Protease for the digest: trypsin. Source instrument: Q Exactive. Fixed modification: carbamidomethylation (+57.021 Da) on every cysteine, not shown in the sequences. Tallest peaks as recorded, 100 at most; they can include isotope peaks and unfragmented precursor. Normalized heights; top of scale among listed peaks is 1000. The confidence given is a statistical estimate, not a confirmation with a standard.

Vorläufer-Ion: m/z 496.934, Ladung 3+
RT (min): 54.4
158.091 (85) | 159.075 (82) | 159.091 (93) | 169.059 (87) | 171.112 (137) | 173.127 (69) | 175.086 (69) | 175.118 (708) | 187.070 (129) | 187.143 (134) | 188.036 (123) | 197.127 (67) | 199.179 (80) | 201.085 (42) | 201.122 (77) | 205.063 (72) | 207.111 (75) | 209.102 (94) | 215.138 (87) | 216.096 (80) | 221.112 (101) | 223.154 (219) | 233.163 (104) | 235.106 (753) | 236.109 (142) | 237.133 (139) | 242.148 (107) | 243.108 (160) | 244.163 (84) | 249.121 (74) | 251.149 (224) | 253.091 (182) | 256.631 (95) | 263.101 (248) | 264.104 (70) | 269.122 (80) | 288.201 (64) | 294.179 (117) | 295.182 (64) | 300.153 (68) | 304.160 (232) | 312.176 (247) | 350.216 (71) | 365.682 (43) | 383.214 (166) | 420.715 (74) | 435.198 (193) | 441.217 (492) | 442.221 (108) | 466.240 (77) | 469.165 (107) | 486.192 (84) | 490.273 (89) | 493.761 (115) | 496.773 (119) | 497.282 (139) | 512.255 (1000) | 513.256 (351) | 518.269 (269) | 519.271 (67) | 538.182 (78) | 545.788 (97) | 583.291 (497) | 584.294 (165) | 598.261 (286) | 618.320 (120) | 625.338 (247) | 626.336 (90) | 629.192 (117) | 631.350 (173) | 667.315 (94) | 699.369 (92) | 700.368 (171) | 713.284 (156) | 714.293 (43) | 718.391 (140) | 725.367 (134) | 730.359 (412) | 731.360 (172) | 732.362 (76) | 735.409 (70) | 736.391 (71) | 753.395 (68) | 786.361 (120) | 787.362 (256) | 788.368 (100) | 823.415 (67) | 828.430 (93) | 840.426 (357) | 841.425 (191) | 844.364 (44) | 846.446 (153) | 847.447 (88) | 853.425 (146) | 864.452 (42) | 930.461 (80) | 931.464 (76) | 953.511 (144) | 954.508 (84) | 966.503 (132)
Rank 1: EGLVHISQIAHER
Conf.: 99%
Theoretical neutral mass: 1487.7845 Da | Matched intensity: 39% | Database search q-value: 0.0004 | Order not shown by the fragments: E1-G2
Ion assignments:
mz,ion
158.091,y1-NH3
159.075,a2
169.059,b2-H2O
175.118,y1
187.070,b2
221.112,y3++
256.631,y4++
300.153,b3
304.160,y2
350.216,int(LVH)
420.715,y7++
441.217,y3
442.221,y3 isotope
466.240,int(HISQ)
512.255,y4
513.256,y4 isotope
518.269,b5-H2O
519.271,b5-H2O isotope
545.788,y9++
625.338,y5
626.336,y5 isotope
631.350,b6-H2O
736.391,b7
753.395,y6
840.426,y7
841.425,y7 isotope
846.446,b8-H2O
847.447,b8-H2O isotope
864.452,b8
953.511,y8
954.508,y8 isotope